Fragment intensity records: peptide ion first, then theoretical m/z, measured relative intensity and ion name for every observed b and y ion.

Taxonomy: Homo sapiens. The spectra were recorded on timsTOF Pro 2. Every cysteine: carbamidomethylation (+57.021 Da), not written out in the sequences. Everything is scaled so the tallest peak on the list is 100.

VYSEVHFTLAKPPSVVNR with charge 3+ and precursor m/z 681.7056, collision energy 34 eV
289.162|33 y2; 336.195|77 y6(2+); 384.722|100 y7(2+); 479.214|26 b4; 574.331|29 y5; 578.282|4 b5; 671.383|29 y6; 715.341|51 b6; 733.417|78 y13(2+); 768.436|37 y7
782.952|44 y14(2+); 862.409|36 b7; 890.989|41 y16(2+); 896.531|26 y8; 963.457|30 b8; 967.568|26 y9; 972.521|29 y17(2+); 1076.541|25 b9; 1080.652|19 y10; 1147.578|28 b10
1181.700|22 y11; 1275.673|28 b11

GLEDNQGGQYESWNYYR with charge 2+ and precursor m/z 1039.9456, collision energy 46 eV
300.155|48 b3; 338.182|42 y2; 415.182|31 b4; 501.246|56 y3; 529.225|63 b5; 615.289|64 y4; 657.284|50 b6; 714.305|40 b7; 771.327|28 b8; 801.368|100 y5
888.400|66 y6; 899.385|20 b9; 1017.442|27 y7; 1062.449|30 b10; 1180.506|20 y8; 1191.491|29 b11; 1278.523|23 b12; 1308.564|27 y9; 1365.586|15 y10; 1422.607|13 y11
1464.603|14 b13; 1550.666|29 y12; 1578.646|3 b14

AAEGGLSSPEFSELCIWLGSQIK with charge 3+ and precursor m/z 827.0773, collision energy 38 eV
499.251|38 b6; 532.309|100 y5; 586.283|91 b7; 609.339|52 y10(2+); 673.315|27 b8; 673.860|70 y11(2+); 770.368|49 b9; 831.472|99 y7; 899.411|26 b10; 944.556|39 y8
1046.479|80 b11; 1104.554|51 y20(2+); 1104.587|37 y9; 1217.671|14 y10; 1262.554|36 b13

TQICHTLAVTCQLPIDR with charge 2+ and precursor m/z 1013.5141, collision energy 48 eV
403.230|72 y3; 500.283|100 y4; 613.367|85 y5; 640.287|58 b5; 741.335|20 b6; 854.419|92 b7; 1002.504|67 y8; 1024.524|24 b9; 1285.603|67 b11; 1285.693|48 y11

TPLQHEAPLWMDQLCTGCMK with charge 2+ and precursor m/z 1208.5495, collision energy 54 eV
438.184|100 y3; 440.250|23 b4; 577.309|69 b5; 596.253|61 y5; 706.352|85 b6; 756.284|83 y6; 777.389|65 b7; 869.368|67 y7; 997.426|93 y8; 1243.494|22 y10

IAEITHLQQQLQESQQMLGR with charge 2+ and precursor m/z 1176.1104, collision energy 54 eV
427.255|19 b4; 476.265|39 y4; 528.303|33 b5; 604.324|45 y5; 665.362|100 b6; 778.446|60 b7; 819.414|23 y7; 906.504|39 b8; 948.457|33 y8; 1034.563|23 b9
1076.515|30 y9; 1162.621|37 b10; 1189.599|37 y10

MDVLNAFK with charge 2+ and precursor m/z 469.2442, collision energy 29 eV
247.075|74 b2; 294.181|58 y2; 365.218|51 y3; 573.270|49 b5; 592.345|52 y5; 644.307|100 b6; 691.414|51 y6; 806.441|66 y7